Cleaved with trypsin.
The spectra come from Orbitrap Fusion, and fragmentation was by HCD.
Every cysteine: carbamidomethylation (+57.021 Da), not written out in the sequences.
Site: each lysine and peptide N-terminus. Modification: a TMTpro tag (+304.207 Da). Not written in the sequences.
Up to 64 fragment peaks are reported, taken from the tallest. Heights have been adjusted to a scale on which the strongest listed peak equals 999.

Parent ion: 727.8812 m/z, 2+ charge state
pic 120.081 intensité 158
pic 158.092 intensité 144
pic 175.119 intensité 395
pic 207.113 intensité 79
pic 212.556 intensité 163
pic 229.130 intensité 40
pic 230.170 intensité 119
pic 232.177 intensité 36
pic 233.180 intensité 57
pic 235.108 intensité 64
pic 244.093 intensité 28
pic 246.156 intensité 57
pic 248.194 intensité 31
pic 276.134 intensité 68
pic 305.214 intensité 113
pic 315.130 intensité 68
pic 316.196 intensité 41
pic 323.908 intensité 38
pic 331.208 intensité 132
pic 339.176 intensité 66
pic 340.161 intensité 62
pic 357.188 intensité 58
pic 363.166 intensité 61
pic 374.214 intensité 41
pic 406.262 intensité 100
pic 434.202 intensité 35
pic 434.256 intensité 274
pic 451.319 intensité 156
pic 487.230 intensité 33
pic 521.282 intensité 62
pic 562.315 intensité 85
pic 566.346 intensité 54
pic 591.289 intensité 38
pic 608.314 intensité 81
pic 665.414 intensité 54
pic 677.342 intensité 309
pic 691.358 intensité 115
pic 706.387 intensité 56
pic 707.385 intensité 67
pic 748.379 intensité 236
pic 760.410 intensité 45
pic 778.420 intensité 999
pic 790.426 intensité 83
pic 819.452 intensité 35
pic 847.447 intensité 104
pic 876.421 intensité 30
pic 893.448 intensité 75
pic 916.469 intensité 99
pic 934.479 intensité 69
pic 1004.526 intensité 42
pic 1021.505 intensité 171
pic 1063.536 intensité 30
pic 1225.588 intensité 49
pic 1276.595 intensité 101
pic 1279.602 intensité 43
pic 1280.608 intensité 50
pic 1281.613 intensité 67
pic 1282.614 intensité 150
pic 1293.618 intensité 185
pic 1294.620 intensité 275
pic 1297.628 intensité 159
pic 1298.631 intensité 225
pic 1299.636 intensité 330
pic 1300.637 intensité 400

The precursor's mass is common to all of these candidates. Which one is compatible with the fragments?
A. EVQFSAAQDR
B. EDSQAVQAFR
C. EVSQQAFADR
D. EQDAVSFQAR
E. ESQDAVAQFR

D. For the b and y ions, the match counts are 3 for A, 6 for B, 3 for C, 15 for D and 5 for E.

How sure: 99%
Peak assignments: {"y1": 175.119, "y2": 246.156, "y3": 374.214, "y4": 521.282, "y5": 608.314, "y6": 707.385, "y7": 778.420, "y8": 893.448, "y9": 1021.505, "b1": 434.256, "b2": 562.315, "b3": 677.342, "b4": 748.379, "b5": 847.447, "b6": 934.479, "y1-NH3": 158.092, "y2-NH3": 229.130, "y3-NH3": 357.188, "y5-NH3": 591.289, "y7-H2O": 760.410, "y8-NH3": 876.421, "b6-H2O": 916.469, "b7-H2O": 1063.536, "a1": 406.262, "a5": 819.452, "SF-CO internal": 207.113, "SF internal": 235.108, "QD internal": 244.093, "FQ internal": 276.134, "QDA internal": 315.130, "SFQ internal": 363.166, "SFQA internal": 434.202, "imm(F)": 120.081, "whole tag": 305.214}